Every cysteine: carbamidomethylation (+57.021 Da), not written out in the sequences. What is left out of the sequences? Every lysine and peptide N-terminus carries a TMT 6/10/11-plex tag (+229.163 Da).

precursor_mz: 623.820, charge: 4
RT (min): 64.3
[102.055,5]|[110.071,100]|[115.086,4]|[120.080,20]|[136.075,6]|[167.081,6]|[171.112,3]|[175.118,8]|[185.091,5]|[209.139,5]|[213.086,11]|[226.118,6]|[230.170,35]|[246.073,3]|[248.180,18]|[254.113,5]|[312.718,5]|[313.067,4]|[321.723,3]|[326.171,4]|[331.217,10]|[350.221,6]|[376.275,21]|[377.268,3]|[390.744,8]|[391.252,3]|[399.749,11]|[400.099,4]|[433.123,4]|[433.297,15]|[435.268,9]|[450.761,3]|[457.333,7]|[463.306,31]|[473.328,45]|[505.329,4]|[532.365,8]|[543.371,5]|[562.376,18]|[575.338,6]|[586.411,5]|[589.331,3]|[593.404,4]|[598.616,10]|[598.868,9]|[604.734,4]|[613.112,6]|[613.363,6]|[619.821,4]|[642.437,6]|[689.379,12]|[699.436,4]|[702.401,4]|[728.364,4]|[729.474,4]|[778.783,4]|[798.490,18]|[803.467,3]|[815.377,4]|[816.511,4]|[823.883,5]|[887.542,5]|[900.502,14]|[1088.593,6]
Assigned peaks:
y1: 376.275
y2: 463.306
y3: 562.376
y4: 699.436
y4^2: 350.221
y10^2: 728.364
b1: 331.217
b3: 575.338
b4: 689.379
b12^2: 823.883
b12-17^2: 815.377
E immonium: 102.055
H immonium: 110.071
F immonium: 120.080
Y immonium: 136.075
whole tag: 230.170
Assignment: TPFNPNHTYESEFHVSK, confident, 99%
Formula: C108[13C]8H168N26[15N]2O33; Calculated mass: 2491.2538 Da; Share of listed intensity explained: 46%; Cleavages seen: 9 of 16; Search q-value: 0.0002; Taxon: Bos taurus; Measured neutral mass: 2491.251 Da

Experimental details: Organism(s): Bos taurus. The sample: material: serum; time: 12-24 h after calving; mixed groups: retained placenta and physiologic puerperium samples plus pooled internal standard. Enzymatic digestion was performed using trypsin. Mass spectrometer used: Q Exactive.